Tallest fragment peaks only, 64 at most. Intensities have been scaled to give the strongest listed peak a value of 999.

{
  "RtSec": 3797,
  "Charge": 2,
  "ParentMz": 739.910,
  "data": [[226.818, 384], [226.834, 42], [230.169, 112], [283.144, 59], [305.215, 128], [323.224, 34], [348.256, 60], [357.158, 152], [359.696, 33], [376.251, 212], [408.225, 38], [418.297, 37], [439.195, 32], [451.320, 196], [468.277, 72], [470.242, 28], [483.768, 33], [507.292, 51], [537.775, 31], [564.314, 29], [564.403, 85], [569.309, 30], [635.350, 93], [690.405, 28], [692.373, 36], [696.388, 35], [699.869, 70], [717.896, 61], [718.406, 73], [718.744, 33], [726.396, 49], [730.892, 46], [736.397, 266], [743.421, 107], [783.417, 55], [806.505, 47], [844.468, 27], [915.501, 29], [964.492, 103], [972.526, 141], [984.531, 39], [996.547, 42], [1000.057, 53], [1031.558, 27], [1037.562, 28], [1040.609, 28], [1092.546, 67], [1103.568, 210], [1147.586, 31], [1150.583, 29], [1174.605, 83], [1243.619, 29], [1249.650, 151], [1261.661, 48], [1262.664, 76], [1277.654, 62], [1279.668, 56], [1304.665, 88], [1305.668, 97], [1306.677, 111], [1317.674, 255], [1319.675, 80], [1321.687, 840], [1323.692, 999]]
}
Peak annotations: 305.215 intact tag, 348.256 a1, 357.158 int(PMQ), 376.251 b1, 470.242 int(PMQI), 507.292 b2, 564.314 b3, 569.309 int(PMQIV), 635.350 b4, 726.396 y6-NH3, 736.397 b5, 743.421 y6, 844.468 y7, 915.501 y8, 964.492 b7, 972.526 y9, 1092.546 b8, 1103.568 y10
Best candidate: (+304.21)-AMGATPMQIVR [almost certain]
Mods: a TMTpro tag on the N-terminus; Formula: C57[13C]7H112N16[15N]2O17S2; Intensity explained: 27%; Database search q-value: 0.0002; Order not shown by the fragments: P6-M7, I9-R11

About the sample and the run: The digestion used trypsin. Source instrument: Orbitrap Fusion Lumos.